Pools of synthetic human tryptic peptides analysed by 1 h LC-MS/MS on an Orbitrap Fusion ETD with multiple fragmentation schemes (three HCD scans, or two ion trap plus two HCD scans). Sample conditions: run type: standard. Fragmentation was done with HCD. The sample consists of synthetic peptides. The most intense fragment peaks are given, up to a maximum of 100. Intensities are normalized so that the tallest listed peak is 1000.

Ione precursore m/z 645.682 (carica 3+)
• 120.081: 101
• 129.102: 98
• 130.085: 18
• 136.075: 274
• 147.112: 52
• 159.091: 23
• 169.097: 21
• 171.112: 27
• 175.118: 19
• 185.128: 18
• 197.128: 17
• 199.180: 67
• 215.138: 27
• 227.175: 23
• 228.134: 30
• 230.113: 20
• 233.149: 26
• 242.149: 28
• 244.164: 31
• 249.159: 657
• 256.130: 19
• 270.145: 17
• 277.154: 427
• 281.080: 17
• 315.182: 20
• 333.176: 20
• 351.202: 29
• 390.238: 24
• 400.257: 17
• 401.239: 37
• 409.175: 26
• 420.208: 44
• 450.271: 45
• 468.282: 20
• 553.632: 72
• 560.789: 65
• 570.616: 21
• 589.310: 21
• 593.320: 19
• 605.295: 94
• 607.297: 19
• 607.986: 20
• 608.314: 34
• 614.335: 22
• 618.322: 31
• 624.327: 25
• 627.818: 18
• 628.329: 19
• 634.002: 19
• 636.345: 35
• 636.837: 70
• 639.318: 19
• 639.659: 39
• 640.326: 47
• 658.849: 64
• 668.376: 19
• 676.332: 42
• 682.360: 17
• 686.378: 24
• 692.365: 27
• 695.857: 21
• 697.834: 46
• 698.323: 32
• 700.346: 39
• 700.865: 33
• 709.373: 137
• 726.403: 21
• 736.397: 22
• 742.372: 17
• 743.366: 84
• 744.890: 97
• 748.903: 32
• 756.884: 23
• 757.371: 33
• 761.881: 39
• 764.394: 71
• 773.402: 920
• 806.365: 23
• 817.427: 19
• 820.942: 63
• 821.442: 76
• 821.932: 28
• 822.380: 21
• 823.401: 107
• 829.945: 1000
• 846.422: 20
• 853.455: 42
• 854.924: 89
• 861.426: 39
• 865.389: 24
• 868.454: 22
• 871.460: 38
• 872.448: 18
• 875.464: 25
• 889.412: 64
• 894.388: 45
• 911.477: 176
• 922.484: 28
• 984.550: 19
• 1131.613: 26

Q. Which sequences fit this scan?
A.
1) LYIGATGQFLKHSVSGEK 0.99

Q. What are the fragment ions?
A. immonium F at 120.081, y1-18 at 129.102, y1-17 at 130.085, immonium Y at 136.075, y1 at 147.112, internal IG at 171.112, internal GAT at 230.113, internal IGA at 242.149, a2 at 249.159, b2 at 277.154, y3 at 333.176, b3 at 390.238, y4 at 420.208, y16(3+) at 553.632, y17(3+) at 607.986, y12(2+) at 658.849, y13-17(2+) at 700.865, y13(2+) at 709.373, y7 at 743.366, y14(2+) at 744.890, y15-18(2+) at 764.394, y15(2+) at 773.402, y16-18(2+) at 820.942, b16-18(2+) at 821.442, b16-17(2+) at 821.932, y16(2+) at 829.945, y8-18 at 853.455, y8 at 871.460, y17(2+) at 911.477, y9 at 984.550, y10 at 1131.613